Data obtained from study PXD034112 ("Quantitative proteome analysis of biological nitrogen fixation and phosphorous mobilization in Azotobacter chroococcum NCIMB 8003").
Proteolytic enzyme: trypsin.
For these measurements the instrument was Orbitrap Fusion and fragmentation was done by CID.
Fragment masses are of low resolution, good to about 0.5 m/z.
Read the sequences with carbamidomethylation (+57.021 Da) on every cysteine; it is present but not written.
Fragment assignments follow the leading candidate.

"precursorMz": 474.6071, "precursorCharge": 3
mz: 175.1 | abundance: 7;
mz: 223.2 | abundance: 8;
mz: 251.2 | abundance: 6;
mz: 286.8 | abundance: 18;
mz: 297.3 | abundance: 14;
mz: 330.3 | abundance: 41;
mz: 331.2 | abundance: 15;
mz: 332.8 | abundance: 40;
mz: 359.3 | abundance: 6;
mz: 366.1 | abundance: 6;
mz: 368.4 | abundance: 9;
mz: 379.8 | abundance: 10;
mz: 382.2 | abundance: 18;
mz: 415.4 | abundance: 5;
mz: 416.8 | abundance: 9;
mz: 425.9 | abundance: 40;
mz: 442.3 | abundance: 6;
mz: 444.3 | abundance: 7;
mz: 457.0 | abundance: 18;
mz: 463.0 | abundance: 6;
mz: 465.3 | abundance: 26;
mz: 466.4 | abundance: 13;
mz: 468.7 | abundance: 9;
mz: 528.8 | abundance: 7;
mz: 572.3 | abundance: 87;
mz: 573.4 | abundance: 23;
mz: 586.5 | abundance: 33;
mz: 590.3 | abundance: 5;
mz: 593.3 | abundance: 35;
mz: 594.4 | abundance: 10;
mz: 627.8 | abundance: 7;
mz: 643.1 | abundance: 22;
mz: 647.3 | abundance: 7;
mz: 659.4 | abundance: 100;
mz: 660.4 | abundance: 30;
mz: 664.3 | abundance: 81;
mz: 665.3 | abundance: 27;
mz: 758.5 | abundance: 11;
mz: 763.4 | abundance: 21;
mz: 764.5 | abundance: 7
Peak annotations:
mz,ion
223.2,a2
251.2,b2
286.8,y5²⁺
297.3,b5²⁺
330.3,y6²⁺
332.8,b6²⁺
366.1,b3
379.8,y7²⁺
382.2,b7²⁺
415.4,y8²⁺
416.8,b8-H2O²⁺
425.9,b8²⁺
465.3,b4 or b9-H2O²⁺
468.7,prec-H2O³⁺
528.8,y10²⁺
572.3,y5
573.4,y5 13C
586.5,y11²⁺
593.3,b5
594.4,b5 13C
643.1,y12²⁺
647.3,b6-NH3
659.4,y6
660.4,y6 13C
664.3,b6
665.3,b6 13C
758.5,y7
763.4,b7
764.5,b7 13C
Top candidate: HIDVQAVSPTRAK (confidence 0.99)
Elemental formula: C61H104N20O19
Calculated mass: 1420.7787 Da
Share of listed intensity explained: 88%
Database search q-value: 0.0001
Observed mass: 1420.799 Da
Order not fixed by the main ion series: V4-Q5, P9-K13